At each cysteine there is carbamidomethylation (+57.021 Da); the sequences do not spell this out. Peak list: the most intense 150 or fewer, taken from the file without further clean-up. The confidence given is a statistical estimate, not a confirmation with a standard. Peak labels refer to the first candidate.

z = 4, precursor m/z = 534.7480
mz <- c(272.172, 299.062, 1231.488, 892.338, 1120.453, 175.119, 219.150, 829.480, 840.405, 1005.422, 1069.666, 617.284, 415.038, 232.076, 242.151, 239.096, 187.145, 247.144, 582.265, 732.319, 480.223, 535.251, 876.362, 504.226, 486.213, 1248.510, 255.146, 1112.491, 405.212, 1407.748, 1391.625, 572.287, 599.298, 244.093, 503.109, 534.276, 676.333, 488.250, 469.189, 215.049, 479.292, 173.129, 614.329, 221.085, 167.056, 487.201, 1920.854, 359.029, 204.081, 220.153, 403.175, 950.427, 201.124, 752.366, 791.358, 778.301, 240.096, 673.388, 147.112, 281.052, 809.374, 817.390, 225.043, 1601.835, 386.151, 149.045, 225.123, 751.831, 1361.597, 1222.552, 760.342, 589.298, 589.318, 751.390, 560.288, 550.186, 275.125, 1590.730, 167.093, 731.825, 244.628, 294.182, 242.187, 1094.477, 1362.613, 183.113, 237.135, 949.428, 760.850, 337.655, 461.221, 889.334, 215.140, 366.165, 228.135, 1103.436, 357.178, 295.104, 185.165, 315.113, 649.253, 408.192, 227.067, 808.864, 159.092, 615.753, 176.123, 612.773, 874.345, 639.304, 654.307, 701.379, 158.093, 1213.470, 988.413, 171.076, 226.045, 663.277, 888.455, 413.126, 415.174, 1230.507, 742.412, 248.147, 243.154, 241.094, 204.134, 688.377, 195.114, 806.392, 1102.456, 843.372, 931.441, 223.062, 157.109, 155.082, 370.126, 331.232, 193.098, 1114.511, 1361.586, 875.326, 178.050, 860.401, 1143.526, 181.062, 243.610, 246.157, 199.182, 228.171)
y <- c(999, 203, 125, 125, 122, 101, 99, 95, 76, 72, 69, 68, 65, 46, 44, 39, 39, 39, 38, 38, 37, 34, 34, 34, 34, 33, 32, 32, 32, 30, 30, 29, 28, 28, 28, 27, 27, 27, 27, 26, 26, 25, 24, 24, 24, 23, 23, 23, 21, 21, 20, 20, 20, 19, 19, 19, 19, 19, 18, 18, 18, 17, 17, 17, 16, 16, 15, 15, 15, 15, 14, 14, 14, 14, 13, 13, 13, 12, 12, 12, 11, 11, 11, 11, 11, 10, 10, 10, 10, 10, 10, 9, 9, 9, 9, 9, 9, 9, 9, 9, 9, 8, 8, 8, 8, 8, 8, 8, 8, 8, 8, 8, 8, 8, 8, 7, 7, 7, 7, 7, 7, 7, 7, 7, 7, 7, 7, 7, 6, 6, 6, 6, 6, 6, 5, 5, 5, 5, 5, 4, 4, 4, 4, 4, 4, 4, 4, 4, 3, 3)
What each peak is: 157.109 = y1-H2O; 158.093 = y1-NH3; 175.119 = y1; 176.123 = y1 M+1; 187.145 = TI-CO internal; 204.081 = a2; 215.140 = TI internal; 228.135 = VQ internal; 232.076 = b2; 237.135 = HV internal; 242.151 = IQ internal; 243.154 = IQ internal M+1; 243.610 = b4-H2O++; 244.093 = QD internal; 255.146 = y2-NH3; 272.172 = y2; 275.125 = HH internal; 357.178 = IQD internal; 386.151 = b3-NH3; 403.175 = b3; 413.126 = CDH internal; 480.223 = HVQD internal; 486.213 = b4-H2O; 487.201 = b4-NH3; 504.226 = b4; 550.186 = CDHH internal; 599.298 = b5-H2O; 614.329 = y5; 751.390 = y6; 751.831 = y12-NH3++; 760.342 = y12++; 760.850 = y12++ M+1; 843.372 = b7-NH3; 860.401 = b7; 888.455 = y7; 1391.625 = y11
Call: ACK[Carbamyl]TIQDICDHHVQDPR (good, 90%)
Modifications: carbamylation on K3
Formula: C86H138N30O30S2
Calculated mass: 2134.9637 Da
Cleavages seen: 11 of 16
Source protein: DEAD/DEAH box helicase family protein (HWQ14_10605, A0A7H8UE78)
Location: 577-593
Protein's organism: Enterobacter cloacae
Measured neutral mass: 2134.963 Da

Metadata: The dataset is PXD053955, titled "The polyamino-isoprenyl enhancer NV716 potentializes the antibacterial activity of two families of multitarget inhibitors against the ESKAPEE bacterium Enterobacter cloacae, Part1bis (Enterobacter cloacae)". Biological source: Enterobacter cloacae. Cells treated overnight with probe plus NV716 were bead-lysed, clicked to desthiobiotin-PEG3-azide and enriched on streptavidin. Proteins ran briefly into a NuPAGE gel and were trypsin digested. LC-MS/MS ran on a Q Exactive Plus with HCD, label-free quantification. Proteins were proteolysed with trypsin. These spectra were measured on Q Exactive Plus. Fragment peaks have been charge-reduced to 1+ wherever their charge could be determined.